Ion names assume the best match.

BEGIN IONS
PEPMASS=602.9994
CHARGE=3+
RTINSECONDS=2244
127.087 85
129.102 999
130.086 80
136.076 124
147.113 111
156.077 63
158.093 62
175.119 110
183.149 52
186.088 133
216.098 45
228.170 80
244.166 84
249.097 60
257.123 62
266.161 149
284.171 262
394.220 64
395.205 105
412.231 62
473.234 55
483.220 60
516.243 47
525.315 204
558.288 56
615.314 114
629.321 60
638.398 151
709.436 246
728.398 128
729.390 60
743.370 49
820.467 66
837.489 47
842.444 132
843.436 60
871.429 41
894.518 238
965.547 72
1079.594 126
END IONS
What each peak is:
| m/z | ion |
|---|---|
| 147.113 | y1 +K |
| 284.171 | y2 +H |
| 412.231 | y3 +Q |
| 525.315 | y4 +L |
| 638.398 | y5 +L |
| 709.436 | y6 +A |
| 837.489 | y7 +Q |
| 894.518 | y8 +G |
| 965.547 | y9 +A |
| 1079.594 | y10 +N |
| 228.170 | b2 +VK |
| 558.288 | b6 |
| 615.314 | b7 +G |
| 728.398 | b8 +I |
| 842.444 | b9 +N |
| 129.102 | y1-H2O |
| 130.086 | y1-NH3 |
| 266.161 | y2-H2O |
| 394.220 | y3-H2O |
| 395.205 | y3-NH3 |
| 820.467 | y7-NH3 |
| 158.093 | int(NA-CO) |
| 186.088 | int(NA) |
| 216.098 | int(GGT) |
| 257.123 | int(AGQ) |
Peptide: VKGGTDGINAGQALLQHK, 0.99
Formula: C77H131N25O25
Theoretical neutral mass: 1805.9748 Da
Precursor error: +0.9 ppm
Source protein: Vacuolar proton pump subunit B (DPMN_165853, A0A9D4EXM6)
Residues: 7-24
Species: Dreissena polymorpha

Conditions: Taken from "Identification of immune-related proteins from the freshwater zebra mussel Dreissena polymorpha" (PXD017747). The sample derives from Dreissena polymorpha. Proteolytic enzyme: trypsin. The experiment used Q Exactive HF as its mass spectrometer.